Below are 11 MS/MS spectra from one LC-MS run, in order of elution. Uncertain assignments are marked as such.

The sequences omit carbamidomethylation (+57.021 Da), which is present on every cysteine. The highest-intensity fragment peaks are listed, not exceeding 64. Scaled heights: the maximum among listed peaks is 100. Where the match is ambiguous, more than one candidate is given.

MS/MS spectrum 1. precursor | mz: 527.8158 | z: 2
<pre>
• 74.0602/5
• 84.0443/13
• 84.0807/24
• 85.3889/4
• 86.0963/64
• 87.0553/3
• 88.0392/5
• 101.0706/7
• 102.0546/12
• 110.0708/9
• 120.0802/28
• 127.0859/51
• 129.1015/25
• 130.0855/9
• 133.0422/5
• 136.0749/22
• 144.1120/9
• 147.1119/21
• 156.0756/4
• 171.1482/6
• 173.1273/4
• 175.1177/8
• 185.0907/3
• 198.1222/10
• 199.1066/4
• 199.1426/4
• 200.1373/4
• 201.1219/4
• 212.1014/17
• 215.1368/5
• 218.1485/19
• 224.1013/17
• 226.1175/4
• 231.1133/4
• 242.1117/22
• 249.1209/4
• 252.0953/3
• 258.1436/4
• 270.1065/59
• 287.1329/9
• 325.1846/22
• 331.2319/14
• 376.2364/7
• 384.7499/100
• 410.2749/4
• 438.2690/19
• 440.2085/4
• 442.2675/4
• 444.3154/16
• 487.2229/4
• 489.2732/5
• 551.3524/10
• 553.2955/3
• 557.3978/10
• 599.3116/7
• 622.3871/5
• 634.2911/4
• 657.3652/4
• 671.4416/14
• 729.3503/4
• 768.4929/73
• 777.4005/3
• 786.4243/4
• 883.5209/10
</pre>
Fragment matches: 84.0807 [imm(K-NH3)], 86.0963 [imm(L/I)], 87.0553 [imm(N)], 88.0392 [imm(D)], 129.1015 [y1-H2O], 130.0855 [y1-NH3], 144.1120 [a1], 147.1119 [y1], 200.1373 [y2-H2O], 201.1219 [y2-NH3], 212.1014 [int. PN], 218.1485 [y2], 270.1065 [b2-NH3], 287.1329 [b2], 325.1846 [int. PNI], 331.2319 [y3], 376.2364 [y7-NH3++], 384.7499 [y7++], 438.2690 [int. PNII], 440.2085 [int. DPNI], 442.2675 [y8++], 444.3154 [y4], 551.3524 [int. PNIII], 557.3978 [y5], 622.3871 [int. PNIIIA], 671.4416 [y6], 768.4929 [y7], 883.5209 [y8]
Assignment: K[Carbamyl]DPNIIIAK [90%]
Matched intensity: 66%
Residues the ladder does not order: none

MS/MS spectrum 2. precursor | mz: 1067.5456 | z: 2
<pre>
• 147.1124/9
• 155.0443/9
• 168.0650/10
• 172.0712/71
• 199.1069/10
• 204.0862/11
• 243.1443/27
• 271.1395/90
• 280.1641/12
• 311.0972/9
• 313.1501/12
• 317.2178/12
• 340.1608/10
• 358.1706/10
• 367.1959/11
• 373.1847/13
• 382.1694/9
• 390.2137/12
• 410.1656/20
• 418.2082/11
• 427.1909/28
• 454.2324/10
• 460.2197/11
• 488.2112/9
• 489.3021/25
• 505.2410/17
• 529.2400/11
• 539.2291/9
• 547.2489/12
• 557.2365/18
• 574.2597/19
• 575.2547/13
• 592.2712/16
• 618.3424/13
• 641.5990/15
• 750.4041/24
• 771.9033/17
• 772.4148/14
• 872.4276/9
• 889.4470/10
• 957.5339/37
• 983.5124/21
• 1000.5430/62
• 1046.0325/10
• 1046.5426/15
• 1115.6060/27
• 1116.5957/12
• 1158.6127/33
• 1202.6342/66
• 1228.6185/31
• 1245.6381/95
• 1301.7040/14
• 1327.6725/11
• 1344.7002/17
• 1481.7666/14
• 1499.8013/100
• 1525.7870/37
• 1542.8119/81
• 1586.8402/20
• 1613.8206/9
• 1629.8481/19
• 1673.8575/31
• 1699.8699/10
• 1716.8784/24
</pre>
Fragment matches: 147.1124 [y1], 155.0443 [b2-NH3], 172.0712 [b2], 199.1069 [int. PT], 243.1443 [a3], 271.1395 [b3], 313.1501 [int. TPN], 317.2178 [y3], 390.2137 [a4], 418.2082 [b4], 488.2112 [b5-NH3], 489.3021 [y5], 505.2410 [b5], 574.2597 [b6-H2O], 575.2547 [b6-NH3], 592.2712 [b6], 618.3424 [y6], 771.9033 [y15++], 772.4148 [y7-NH3], 872.4276 [b9-NH3], 889.4470 [b9], 983.5124 [y9-NH3], 1000.5430 [y9], 1158.6127 [y11], 1228.6185 [y12-NH3], 1245.6381 [y12], 1327.6725 [y13-NH3], 1344.7002 [y13], 1525.7870 [y15-NH3], 1542.8119 [y15], 1629.8481 [y16], 1699.8699 [y17-NH3], 1716.8784 [y17]
Assignment: GNVFSSPTVSGTPNK[Carbamyl]ETAGLK [90%]
Matched intensity: 59%
Residues the ladder does not order: G1-N2, P7-T8, G11-T12, P13-K15, T17-A18, G19-L20

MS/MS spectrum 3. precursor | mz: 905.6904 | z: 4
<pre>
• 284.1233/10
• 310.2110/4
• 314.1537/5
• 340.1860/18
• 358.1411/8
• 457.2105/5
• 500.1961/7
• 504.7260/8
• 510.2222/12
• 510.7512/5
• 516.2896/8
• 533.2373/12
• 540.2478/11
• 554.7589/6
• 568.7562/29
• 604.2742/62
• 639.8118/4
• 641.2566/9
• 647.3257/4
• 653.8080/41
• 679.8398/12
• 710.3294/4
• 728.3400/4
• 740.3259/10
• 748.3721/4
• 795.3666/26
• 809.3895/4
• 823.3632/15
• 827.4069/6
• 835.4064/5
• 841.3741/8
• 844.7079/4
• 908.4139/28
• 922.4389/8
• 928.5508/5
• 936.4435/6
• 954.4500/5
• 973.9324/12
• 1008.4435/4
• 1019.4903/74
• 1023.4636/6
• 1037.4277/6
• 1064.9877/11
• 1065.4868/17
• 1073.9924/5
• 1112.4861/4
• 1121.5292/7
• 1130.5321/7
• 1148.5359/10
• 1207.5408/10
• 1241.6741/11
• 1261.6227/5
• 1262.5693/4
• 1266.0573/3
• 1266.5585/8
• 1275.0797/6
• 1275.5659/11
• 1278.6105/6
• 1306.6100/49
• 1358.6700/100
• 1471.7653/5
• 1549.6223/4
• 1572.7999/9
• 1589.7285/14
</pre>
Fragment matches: 284.1233 [int. PAD], 340.1860 [int. PLE], 358.1411 [int. PEM], 457.2105 [int. PEMV], 504.7260 [b8++], 516.2896 [y5], 533.2373 [b9++], 568.7562 [b10++], 604.2742 [b11++], 641.2566 [int. PADPEM], 647.3257 [y6], 653.8080 [b12++], 679.8398 [y13++], 748.3721 [y7], 795.3666 [b15++], 835.4064 [y8], 908.4139 [b17++], 922.4389 [y9], 973.9324 [b18++], 1008.4435 [b8], 1019.4903 [y10], 1023.4636 [b19++], 1064.9877 [b20-H2O++], 1065.4868 [b20-H2O++ 13C], 1073.9924 [b20++], 1121.5292 [b21-H2O++], 1130.5321 [b21++], 1148.5359 [y11], 1207.5408 [b11], 1261.6227 [y12], 1278.6105 [a12], 1306.6100 [b12], 1358.6700 [y13], 1471.7653 [y14], 1572.7999 [y15], 1589.7285 [b15]
Assignment: HRQEQEAEGAAVPADPEMVTLPLEPSSTMGQVGR via the M+2 peak [99%]
Matched intensity: 78%
Residues the ladder does not order: H1-E8, P13-D15, P16-E17, G30-R34

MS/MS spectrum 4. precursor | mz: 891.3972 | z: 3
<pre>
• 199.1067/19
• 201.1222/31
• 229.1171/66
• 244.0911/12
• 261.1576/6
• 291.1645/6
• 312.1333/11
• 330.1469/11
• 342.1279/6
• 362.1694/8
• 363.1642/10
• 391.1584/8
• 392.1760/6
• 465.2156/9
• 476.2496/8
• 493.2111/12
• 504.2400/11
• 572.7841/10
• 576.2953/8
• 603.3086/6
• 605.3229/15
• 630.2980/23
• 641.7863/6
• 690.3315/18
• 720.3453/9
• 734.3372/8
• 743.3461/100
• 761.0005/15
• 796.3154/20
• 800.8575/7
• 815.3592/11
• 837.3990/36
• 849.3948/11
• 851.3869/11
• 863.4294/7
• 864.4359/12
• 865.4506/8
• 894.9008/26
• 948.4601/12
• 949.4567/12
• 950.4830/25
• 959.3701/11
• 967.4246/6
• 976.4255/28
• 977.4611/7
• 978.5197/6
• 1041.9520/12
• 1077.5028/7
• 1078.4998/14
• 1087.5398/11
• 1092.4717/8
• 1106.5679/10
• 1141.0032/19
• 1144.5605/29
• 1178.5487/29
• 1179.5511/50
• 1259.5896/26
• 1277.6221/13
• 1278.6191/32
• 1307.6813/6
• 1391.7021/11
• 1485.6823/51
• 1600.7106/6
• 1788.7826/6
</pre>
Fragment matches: 199.1067 [int. PT], 201.1222 [a2], 229.1171 [b2], 261.1576 [int. LF], 312.1333 [int. PTM-H2O], 330.1469 [int. PTM], 342.1279 [int. DPE], 362.1694 [int. YPT], 392.1760 [b3], 493.2111 [int. YPTM], 572.7841 [y9++], 576.2953 [y4], 630.2980 [y10++], 690.3315 [y5], 734.3372 [y12-H2O++], 743.3461 [y12++], 761.0005 [y19+++], 800.8575 [y13++], 815.3592 [y20+++], 837.3990 [y6], 851.3869 [y14++], 894.9008 [y15++], 950.4830 [y7], 967.4246 [y16-H2O++], 976.4255 [y16++], 1041.9520 [y17++], 1087.5398 [y8], 1092.4717 [y18++], 1141.0032 [y19++], 1144.5605 [y9], 1259.5896 [y10], 1485.6823 [y12], 1600.7106 [y13], 1788.7826 [y15]
Assignment: VEYPTMYSTDPEN[Deamidated]GHLFNCIQR [99%]
Matched intensity: 64%
Residues the ladder does not order: V1-E2, P11-E12, C19-R22

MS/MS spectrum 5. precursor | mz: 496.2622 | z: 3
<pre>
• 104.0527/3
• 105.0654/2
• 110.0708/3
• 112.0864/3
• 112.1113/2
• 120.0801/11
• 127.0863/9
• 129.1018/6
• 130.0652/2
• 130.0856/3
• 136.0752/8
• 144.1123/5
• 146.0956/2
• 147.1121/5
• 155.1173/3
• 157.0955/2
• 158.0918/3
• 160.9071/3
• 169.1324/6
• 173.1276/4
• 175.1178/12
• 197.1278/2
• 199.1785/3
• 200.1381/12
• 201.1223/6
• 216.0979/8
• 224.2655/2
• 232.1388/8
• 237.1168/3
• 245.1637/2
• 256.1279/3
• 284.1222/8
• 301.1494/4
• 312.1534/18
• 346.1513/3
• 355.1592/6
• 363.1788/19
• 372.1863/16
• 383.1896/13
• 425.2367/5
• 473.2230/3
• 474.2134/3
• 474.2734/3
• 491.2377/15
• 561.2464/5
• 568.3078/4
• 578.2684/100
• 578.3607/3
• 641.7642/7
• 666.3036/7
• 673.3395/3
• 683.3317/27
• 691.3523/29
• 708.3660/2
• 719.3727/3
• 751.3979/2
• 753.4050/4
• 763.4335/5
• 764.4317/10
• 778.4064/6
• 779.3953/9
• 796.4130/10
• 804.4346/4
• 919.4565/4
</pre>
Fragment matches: 104.0527 [imm(M)], 112.0864 [imm(R-NH3)], 144.1123 [a1], 158.0918 [y1-NH3], 169.1324 [int. PV-CO], 173.1276 [int. LS-CO], 175.1178 [y1], 197.1278 [int. PV], 201.1223 [int. LS], 216.0979 [int. SQ], 232.1388 [y2], 284.1222 [b2-NH3], 301.1494 [b2], 312.1534 [int. PVD], 346.1513 [y3-NH3], 355.1592 [b3-NH3], 363.1788 [y3], 372.1863 [b3], 383.1896 [int. APVD], 425.2367 [int. PVDL], 473.2230 [y4-H2O], 474.2134 [y4-NH3], 491.2377 [y4], 561.2464 [y5-NH3], 568.3078 [b5], 578.2684 [y5], 666.3036 [b6-NH3], 673.3395 [y6-H2O], 683.3317 [b6], 691.3523 [y6], 778.4064 [b7-H2O], 779.3953 [b7-NH3], 796.4130 [b7], 804.4346 [y7], 919.4565 [y8]
Assignment: [Carbamyl]-KEAPVDLLSQMGR [80%]; or K[Carbamyl]EAPVDLLSQMGR [5%]; or something unlisted [15%]
Too few site-determining ions to place the modification firmly.

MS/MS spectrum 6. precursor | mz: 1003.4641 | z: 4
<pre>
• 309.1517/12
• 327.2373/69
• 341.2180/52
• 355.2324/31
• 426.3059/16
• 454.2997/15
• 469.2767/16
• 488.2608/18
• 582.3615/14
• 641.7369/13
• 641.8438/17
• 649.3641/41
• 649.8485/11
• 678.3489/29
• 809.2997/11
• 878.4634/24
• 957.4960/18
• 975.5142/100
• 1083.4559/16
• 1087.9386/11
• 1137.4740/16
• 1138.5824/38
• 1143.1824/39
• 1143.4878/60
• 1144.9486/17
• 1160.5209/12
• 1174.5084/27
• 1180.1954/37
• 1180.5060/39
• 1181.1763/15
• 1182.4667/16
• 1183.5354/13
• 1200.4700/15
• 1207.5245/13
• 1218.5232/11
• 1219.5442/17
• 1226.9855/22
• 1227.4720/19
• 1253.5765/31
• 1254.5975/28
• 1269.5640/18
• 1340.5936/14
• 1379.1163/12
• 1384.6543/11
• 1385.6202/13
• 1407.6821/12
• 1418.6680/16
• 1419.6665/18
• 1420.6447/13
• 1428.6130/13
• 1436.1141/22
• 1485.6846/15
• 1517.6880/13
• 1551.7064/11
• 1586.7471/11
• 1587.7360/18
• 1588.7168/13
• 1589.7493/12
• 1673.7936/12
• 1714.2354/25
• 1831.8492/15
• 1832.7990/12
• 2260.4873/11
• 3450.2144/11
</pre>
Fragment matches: 327.2373 [a4], 341.2180 [int. IVQ], 355.2324 [b4], 426.3059 [a5], 454.2997 [b5], 488.2608 [y9++], 582.3615 [b6], 678.3489 [y6], 878.4634 [y8], 957.4960 [y9-H2O], 975.5142 [y9], 1138.5824 [y10], 1218.5232 [y33+++], 1253.5765 [b12], 1384.6543 [y12], 1485.6846 [y13], 1586.7471 [y14], 1673.7936 [y15], 1831.8492 [y17]
Assignment: LAGIVQPNDGQCHIGSDNHYSASTTMDYPSLGLMTEK via the M+3 peak [45%]; or LAGIVQPNDGQCHIGSDN[Deamidated]HYSASTTMDYPSLGLMTEK via the M+2 peak [25%]; or LAGIVQPN[Deamidated]DGQCHIGSDNHYSASTTMDYPSLGLMTEK via the M+2 peak [15%]; or something unlisted [15%]
The extra dalton could be deamidation or an isotope peak.

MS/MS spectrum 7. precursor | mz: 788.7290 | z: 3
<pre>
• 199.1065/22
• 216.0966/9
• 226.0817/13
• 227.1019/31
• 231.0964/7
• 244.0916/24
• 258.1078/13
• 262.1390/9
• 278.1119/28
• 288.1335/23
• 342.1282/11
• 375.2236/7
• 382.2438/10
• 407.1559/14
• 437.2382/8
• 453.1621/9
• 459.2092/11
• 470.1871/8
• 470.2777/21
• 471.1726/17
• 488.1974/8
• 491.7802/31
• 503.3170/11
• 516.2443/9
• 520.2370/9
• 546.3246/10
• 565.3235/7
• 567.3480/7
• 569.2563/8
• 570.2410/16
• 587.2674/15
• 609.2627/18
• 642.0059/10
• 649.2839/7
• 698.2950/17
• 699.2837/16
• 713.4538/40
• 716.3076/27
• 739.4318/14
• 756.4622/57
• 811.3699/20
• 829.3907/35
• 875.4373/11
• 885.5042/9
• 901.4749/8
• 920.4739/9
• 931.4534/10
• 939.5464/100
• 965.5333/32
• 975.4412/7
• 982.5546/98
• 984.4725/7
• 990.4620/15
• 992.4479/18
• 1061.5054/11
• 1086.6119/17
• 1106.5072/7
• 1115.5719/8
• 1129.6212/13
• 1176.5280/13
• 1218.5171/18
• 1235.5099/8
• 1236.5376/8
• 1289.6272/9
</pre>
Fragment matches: 199.1065 [int. PE-CO], 216.0966 [int. NE-CO], 226.0817 [int. NE-H2O], 227.1019 [int. PE], 231.0964 [int. ET], 244.0916 [int. NE], 258.1078 [b2], 262.1390 [y2], 278.1119 [int. YN], 342.1282 [b3-NH3], 375.2236 [y3], 382.2438 [int. PIK[Carbamyl]], 407.1559 [int. YNE], 437.2382 [int. PEPI], 459.2092 [int. ETEV], 470.1871 [b4-H2O], 471.1726 [b4-NH3], 488.1974 [b4], 491.7802 [y8++], 520.2370 [int. ELYN], 546.3246 [y4], 569.2563 [b5-H2O], 570.2410 [b5-NH3], 587.2674 [b5], 698.2950 [b6-H2O], 699.2837 [b6-NH3], 716.3076 [b6], 739.4318 [y6-NH3], 756.4622 [y6], 829.3907 [b7], 885.5042 [y7], 965.5333 [y8-NH3], 982.5546 [y8], 992.4479 [b8], 1106.5072 [b9], 1129.6212 [y9], 1218.5171 [b10-NH3]
Assignment: QETEVELYNEFPEPIK[Carbamyl]LDK [90%]
Matched intensity: 62%
Residues the ladder does not order: Q1-E2, T3-E4, P14-I15, D18-K19

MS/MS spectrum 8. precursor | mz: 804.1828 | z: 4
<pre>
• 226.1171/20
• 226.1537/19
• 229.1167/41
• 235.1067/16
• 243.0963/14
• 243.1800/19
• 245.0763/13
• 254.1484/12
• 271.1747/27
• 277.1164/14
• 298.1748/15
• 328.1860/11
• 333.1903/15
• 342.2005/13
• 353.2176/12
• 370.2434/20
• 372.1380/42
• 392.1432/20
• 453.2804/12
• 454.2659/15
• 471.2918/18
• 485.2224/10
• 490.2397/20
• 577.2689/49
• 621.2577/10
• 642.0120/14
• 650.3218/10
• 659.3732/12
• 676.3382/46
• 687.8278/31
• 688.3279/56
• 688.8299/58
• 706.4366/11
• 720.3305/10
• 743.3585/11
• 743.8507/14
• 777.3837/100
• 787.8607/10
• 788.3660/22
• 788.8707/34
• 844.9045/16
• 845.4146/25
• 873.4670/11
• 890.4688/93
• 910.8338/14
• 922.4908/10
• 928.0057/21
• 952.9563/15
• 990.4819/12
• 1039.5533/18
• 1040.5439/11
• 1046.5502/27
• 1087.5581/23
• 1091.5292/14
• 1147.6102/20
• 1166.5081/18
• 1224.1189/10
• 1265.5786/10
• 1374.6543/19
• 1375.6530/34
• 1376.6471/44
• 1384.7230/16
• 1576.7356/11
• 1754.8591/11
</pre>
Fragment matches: 243.1800 [a2], 254.1484 [b2-NH3], 271.1747 [b2], 298.1748 [int. VTP], 353.2176 [b3-NH3], 370.2434 [b3], 453.2804 [b4-H2O], 454.2659 [b4-NH3], 471.2918 [b4], 490.2397 [y3], 577.2689 [y4], 676.3382 [y5], 777.3837 [y6], 890.4688 [y7], 928.0057 [b17++], 1046.5502 [y9], 1147.6102 [y10]
Assignment: K[Carbamyl]VVTPLSPPTNLHLEANPDTGVLTVSWER [35%]; or something unlisted [65%]

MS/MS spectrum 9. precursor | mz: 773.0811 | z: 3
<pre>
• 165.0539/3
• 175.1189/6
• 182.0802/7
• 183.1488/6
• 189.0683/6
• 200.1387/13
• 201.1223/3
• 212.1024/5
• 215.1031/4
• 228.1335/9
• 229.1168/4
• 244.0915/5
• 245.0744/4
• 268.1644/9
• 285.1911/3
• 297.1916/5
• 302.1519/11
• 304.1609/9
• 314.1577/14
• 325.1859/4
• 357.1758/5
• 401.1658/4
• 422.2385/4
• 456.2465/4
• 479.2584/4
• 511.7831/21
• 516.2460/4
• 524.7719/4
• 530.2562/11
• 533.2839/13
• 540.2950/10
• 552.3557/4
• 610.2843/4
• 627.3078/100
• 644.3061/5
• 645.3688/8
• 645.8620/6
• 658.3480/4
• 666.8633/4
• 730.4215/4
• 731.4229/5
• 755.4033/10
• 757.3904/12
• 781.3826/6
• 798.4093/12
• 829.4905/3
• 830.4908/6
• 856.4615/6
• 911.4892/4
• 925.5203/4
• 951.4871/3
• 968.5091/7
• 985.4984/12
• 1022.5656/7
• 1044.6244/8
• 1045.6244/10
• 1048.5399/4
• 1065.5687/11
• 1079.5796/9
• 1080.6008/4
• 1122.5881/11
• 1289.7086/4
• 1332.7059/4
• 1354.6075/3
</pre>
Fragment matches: 175.1189 [y1], 189.0683 [b2], 201.1223 [int. VE-CO], 212.1024 [int. GPG], 215.1031 [int. VD], 229.1168 [int. VE], 244.0915 [int. DQ], 268.1644 [int. PLG], 285.1911 [int. LK[Carbamyl]], 302.1519 [b3], 304.1609 [y2], 314.1577 [y5++], 325.1859 [int. LGPG], 357.1758 [int. DQL], 422.2385 [int. PLGPG], 456.2465 [y7++], 516.2460 [b5], 524.7719 [y9-NH3++], 530.2562 [y4], 533.2839 [y9++], 610.2843 [y5-NH3], 627.3078 [y5], 644.3061 [b6], 658.3480 [y12-NH3++], 666.8633 [y12++], 757.3904 [b7], 781.3826 [y6-NH3], 798.4093 [y6], 856.4615 [b8], 911.4892 [y7], 951.4871 [y8-NH3], 968.5091 [y8], 985.4984 [b9], 1048.5399 [y9-NH3], 1065.5687 [y9], 1122.5881 [y10]
Assignment: MGLVDQLVEPLGPGLK[Carbamyl]PPEER [90%]
Matched intensity: 64%
Residues the ladder does not order: M1-G2, V4-D5, P10-L11, P18-E19

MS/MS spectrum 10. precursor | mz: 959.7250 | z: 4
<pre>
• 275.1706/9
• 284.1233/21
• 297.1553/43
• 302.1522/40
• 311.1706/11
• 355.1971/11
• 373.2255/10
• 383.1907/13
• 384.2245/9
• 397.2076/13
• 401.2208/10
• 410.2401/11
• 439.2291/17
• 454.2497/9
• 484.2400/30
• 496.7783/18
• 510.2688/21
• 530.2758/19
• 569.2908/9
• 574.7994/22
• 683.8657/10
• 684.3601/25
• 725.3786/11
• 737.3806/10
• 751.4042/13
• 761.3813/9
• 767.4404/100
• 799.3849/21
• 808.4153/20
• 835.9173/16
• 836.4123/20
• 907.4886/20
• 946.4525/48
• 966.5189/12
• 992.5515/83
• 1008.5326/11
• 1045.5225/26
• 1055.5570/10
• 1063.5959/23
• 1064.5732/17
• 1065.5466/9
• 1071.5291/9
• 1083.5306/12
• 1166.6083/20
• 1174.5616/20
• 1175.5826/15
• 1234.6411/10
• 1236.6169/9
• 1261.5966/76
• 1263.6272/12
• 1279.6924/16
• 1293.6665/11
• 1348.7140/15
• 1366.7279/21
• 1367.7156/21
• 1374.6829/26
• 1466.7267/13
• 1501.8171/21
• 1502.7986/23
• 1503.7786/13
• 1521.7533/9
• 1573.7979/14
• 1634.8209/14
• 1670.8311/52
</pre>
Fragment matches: 297.1553 [int. PAQ], 302.1522 [b3], 373.2255 [a4], 397.2076 [y3], 401.2208 [b4], 410.2401 [int. PAQI], 484.2400 [y4], 684.3601 [y6], 799.3849 [y7], 835.9173 [y15++], 836.4123 [y15++ 13C], 946.4525 [y8], 1045.5225 [y9], 1083.5306 [y31+++], 1174.5616 [y10], 1261.5966 [y11], 1374.6829 [y12], 1466.7267 [b15], 1634.8209 [b17], 1670.8311 [y15]
Assignment: VMAVDALASSHPLSSPASEVNTPAQISEVFDSISYSK via the M+1 peak [85%]; or something unlisted [15%]
Matched intensity: 40%
Residues the ladder does not order: V1-A3, D5-A6, L7-S15, P16-A17, S18-T22, P23-Q25, S32-I33, Y35-K37

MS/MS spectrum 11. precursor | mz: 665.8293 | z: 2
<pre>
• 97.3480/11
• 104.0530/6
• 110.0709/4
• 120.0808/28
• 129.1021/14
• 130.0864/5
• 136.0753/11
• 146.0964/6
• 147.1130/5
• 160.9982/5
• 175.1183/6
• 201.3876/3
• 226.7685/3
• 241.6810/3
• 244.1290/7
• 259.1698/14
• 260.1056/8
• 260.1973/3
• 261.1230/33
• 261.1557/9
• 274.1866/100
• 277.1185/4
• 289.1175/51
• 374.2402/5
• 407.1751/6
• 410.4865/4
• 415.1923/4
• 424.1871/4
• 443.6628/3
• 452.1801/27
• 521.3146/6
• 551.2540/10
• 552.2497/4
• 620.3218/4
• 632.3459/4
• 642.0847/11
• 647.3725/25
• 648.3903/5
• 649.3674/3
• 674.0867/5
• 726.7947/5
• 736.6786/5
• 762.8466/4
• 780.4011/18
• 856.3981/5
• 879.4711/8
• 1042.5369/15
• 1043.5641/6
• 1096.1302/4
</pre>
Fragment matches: 104.0530 [imm(M)], 120.0808 [imm(F)], 129.1021 [y1-H2O], 130.0864 [y1-NH3], 136.0753 [imm(Y)], 146.0964 [a1], 147.1130 [y1], 244.1290 [y2-NH3], 260.1056 [int. MQ], 261.1230 [a2], 261.1557 [y2], 289.1175 [b2], 374.2402 [y3], 407.1751 [int. MQF], 424.1871 [a3], 452.1801 [b3], 521.3146 [y4], 551.2540 [b4], 632.3459 [y5-NH3], 649.3674 [y5], 780.4011 [y6], 879.4711 [y7], 1042.5369 [y8]
Assignment: [Delta:H(2)C(2)]-FDYVMQFLNK [85%]; or something unlisted [15%]
Matched intensity: 54%
Residues the ladder does not order: F1-D2

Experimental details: Taxon: Canis lupus lupus. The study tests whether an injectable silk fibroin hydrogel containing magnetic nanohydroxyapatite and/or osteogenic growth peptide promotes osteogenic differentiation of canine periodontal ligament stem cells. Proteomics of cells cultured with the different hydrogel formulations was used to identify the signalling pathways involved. Sample conditions: material: periodontal ligament stem cells. The protein sample was treated with trypsin for digestion. For these measurements the instrument was Q Exactive.